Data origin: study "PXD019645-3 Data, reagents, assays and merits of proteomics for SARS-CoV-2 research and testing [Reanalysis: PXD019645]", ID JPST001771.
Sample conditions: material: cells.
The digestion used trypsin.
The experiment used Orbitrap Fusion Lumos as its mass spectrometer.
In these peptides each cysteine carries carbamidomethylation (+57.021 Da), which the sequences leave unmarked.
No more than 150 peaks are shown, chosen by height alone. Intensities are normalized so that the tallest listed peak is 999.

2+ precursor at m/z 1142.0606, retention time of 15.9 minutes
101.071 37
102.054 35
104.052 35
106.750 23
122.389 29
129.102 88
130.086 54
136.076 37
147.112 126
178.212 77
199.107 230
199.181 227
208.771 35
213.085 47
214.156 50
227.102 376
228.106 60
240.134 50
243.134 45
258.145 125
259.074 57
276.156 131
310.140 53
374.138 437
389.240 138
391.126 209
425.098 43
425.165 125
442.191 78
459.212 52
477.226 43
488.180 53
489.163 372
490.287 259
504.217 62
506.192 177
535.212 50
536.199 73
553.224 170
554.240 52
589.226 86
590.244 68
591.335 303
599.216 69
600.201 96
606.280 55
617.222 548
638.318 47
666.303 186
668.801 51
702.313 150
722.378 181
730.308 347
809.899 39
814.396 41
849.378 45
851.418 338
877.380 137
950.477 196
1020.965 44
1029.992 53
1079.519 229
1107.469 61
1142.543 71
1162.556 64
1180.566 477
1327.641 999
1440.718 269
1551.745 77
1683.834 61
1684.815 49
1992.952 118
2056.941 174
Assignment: LIPEM[Oxidation]DQIFTEVEMTTLEK 99%
Calculated monoisotopic mass: 2282.1062 Da; Backbone bonds with an ion: 14 of 18; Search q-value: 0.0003; Observed mass: 2282.107 Da
Ions assigned: 101.071 immonium Q | 102.054 immonium E | 104.052 immonium M | 129.102 y1-H2O | 130.086 y1-NH3 | 147.112 y1 | 199.107 int(PE-CO) | 199.181 a2 | 227.102 int(PE) | 228.106 int(PE) M+1 | 243.134 int(LE) | 258.145 y2-H2O | 276.156 y2 | 374.138 int(PEM[Oxidation]) | 389.240 y3 | 391.126 int(M[Oxidation]DQ) | 459.212 int(TEVE) | 489.163 int(PEM[Oxidation]D) | 490.287 y4 | 591.335 y5 | 617.222 int(PEM[Oxidation]DQ) | 722.378 y6 | 730.308 int(PEM[Oxidation]DQI) | 851.418 y7 | 950.477 y8 | 1079.519 y9 | 1162.556 y10-H2O | 1180.566 y10 | 1327.641 y11 | 1440.718 y12 | 1551.745 y13-NH3 | 1683.834 y14 | 1992.952 y17-CH4SO | 2056.941 y17